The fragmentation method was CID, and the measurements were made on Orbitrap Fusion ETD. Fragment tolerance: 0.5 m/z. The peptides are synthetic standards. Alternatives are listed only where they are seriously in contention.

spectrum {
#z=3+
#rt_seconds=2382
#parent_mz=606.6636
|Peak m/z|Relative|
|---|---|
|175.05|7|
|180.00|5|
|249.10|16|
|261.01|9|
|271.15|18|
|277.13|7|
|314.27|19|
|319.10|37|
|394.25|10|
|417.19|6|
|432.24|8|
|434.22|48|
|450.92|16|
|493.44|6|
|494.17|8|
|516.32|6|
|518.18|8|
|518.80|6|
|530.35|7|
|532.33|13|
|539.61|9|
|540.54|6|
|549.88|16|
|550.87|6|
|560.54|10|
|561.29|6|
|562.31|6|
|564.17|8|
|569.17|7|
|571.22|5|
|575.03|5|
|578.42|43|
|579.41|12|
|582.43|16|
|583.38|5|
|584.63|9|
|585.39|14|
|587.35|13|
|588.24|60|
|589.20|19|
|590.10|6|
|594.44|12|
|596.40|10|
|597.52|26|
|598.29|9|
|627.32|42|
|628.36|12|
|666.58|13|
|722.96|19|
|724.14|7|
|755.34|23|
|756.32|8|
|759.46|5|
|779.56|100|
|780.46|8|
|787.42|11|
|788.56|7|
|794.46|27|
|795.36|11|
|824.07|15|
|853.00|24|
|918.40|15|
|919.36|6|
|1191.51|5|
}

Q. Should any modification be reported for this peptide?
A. Yes, the following: oxidation on M2.

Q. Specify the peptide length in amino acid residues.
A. It contains 15 residues.

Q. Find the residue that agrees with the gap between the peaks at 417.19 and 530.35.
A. For a gap of 113.16, the match is leucine or isoleucine (L/I), with residue mass 113.08.

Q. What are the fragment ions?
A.
y1 175.05
b2 261.01
y2-H2O 271.15
y5++ 314.27
b6++ 394.25
y3 417.19
b7++ 450.92
y9++ 516.32
y4 530.35
b8++ 532.33
b9++ 560.54
y14+++ 569.17
y10++ 584.63
b10-H2O++ 587.35
b10++ 596.40
y5 627.32
y5 isotope 628.36
y11++ 666.58
y12++ 722.96
y7 755.34
y7 isotope 756.32
a6 759.46
y13++ 779.56
b6 787.42
b6 isotope 788.56
y14++ 853.00
y8 918.40
y8 isotope 919.36
b10 1191.51

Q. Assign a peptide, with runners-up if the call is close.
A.
#1 IM[+15.9949]ILYHLYGAPIQNR [99%]

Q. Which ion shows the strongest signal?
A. Assignment for m/z 779.56: y13++, i.e. the last 13 residues (ILYHLYGAPIQNR), charge 2+.